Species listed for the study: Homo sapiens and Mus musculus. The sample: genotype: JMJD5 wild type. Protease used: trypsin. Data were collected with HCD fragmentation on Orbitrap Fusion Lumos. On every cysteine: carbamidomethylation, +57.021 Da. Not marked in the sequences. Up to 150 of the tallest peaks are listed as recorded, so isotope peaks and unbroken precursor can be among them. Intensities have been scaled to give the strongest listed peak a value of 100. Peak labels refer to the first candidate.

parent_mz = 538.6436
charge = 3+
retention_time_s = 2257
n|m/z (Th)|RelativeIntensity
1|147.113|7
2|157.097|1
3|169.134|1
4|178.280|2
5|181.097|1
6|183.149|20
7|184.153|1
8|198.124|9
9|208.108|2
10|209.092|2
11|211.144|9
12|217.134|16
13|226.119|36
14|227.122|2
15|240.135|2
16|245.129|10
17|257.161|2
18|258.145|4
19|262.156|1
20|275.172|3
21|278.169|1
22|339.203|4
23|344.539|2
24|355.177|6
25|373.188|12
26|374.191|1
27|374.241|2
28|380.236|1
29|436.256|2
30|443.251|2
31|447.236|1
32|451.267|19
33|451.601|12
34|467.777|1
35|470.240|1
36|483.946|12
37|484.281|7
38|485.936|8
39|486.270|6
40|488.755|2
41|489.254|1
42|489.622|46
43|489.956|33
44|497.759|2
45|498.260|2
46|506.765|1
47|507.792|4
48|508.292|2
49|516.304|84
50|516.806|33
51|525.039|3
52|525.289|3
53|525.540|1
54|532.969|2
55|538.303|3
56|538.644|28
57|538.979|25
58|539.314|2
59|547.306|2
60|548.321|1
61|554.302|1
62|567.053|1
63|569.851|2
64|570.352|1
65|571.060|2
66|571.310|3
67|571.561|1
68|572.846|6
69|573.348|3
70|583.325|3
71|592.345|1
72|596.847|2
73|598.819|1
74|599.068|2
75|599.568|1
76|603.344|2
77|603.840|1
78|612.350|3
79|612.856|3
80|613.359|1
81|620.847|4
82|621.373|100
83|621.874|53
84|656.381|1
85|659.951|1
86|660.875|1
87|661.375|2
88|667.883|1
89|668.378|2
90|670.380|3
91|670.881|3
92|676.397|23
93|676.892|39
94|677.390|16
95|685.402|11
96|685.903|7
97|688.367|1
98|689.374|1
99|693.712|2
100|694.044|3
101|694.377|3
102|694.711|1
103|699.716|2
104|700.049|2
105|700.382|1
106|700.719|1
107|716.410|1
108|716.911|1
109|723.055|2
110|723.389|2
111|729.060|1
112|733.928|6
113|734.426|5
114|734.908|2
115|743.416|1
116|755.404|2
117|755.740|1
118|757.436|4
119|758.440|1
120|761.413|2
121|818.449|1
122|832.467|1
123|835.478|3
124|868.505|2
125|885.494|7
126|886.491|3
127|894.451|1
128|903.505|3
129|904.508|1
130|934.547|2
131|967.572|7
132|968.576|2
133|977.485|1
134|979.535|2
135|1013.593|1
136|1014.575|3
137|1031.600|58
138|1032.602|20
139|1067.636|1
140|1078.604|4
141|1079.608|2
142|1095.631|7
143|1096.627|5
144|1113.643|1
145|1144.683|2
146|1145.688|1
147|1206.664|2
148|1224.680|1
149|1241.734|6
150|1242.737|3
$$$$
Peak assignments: 147.113 (y1); 275.172 (y2); 374.241 (y3); 592.345 (y5); 835.478 (y7); 934.547 (y8); 467.777 (y8(2+)); 1031.600 (y9); 516.304 (y9(2+)); 1144.683 (y10); 572.846 (y10(2+)); 1241.734 (y11); 621.373 (y11(2+)); 685.402 (y12(2+)); 733.928 (y13(2+)); 489.622 (y13(3+)); 245.129 (b2); 373.188 (b3); 470.240 (b4); 583.325 (b5); 547.306 (b10(2+)); 620.847 (b11(2+)); 670.380 (b12(2+)); 257.161 (y2-18); 258.145 (y2-17); 818.449 (y7-17); 1013.593 (y9-18); 1014.575 (y9-17); 507.792 (y9-17(2+)); 676.397 (y12-18(2+)); 676.892 (y12-17(2+)); 355.177 (b3-18); 661.375 (b12-18(2+)); 217.134 (a2); 532.969 (parent-17(3+)); 538.644 (parent(3+)); 183.149 (int PI-28); 198.124 (int PQ-28); 211.144 (int PI); 226.119 (int PQ); 339.203 (int QPI); 436.256 (int PQPI); 184.153 (int PI-28 13C); 227.122 (int PQ 13C); 374.191 (b3 13C); 489.956 (y13(3+) 13C); 508.292 (y9-17(2+) 13C); 516.806 (y9(2+) 13C); 538.979 (parent(3+) 13C); 539.314 (parent(3+) 13C2); 573.348 (y10(2+) 13C); 621.874 (y11(2+) 13C); 670.881 (b12(2+) 13C); 677.390 (y12-17(2+) 13C); 685.903 (y12(2+) 13C); 734.426 (y13(2+) 13C); 1032.602 (y9 13C); 1145.688 (y10 13C); 1242.737 (y11 13C)
Proposed sequence: FPQPIPVSRAFVQK (99%)
Calculated monoisotopic mass: 1612.9089 Da
Error: +0.0 ppm
Matched intensity: 78%
Cleavages seen: 12 of 13
From protein: Mediator of RNA polymerase II transcription subunit 1 (MED1, Q15648)
Species: Homo sapiens
Order not shown by the fragments: S8-R9